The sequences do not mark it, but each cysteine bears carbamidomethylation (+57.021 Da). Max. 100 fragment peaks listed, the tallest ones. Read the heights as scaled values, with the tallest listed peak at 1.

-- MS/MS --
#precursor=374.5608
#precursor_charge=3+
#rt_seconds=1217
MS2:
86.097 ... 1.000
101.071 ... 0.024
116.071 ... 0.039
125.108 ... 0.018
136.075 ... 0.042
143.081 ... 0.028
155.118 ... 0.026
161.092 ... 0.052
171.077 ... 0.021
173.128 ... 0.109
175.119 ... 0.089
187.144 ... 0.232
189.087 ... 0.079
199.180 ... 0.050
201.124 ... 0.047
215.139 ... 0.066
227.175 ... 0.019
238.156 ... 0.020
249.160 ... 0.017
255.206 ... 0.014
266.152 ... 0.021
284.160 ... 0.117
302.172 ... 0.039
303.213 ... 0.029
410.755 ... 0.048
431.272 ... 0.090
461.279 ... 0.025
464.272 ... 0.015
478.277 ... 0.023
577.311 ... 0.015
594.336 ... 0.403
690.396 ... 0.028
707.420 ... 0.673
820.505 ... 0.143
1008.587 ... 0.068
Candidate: LSTILYQKR (0.99)
Modifications: none; Formula: C51H88N14O14; Monoisotopic mass: 1120.6604 Da; Backbone bonds with an ion: 8 of 8; From protein: Proteasome subunit beta type-6 (SMACR_04232, A0A8S8ZPC5); Position in protein: 133-141; Precursor neutral mass: 1120.661 Da; Order not shown by the fragments: none
Peak assignments:
86.097	imm(L/I)
101.071	imm(Q)
136.075	imm(Y)
161.092	int ST-CO
171.077	int ST-H2O
173.128	a(2)+
175.119	y(1)+
187.144	int TI-CO
189.087	int ST
199.180	int IL-CO
201.124	b(2)+
215.139	int TI
227.175	int IL
284.160	b(3)-H2O+
302.172	b(3)+
303.213	y(2)+
410.755	y(6)++
431.272	y(3)+
461.279	y(7)++
577.311	y(4)-NH3+
594.336	y(4)+
690.396	y(5)-NH3+
707.420	y(5)+
820.505	y(6)+
1008.587	y(8)+

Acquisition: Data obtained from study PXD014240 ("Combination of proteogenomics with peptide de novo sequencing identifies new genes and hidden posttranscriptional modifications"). The specimen is from Sordaria macrospora. Conditions of this sample: strain: R19027 (wild type); genotype: wild type; genome: PRJNA391581; material: mycelium; time: 7 days; medium: BMM liquid medium; method: trypsin digestion, pH 8. Digestion protease: trypsin.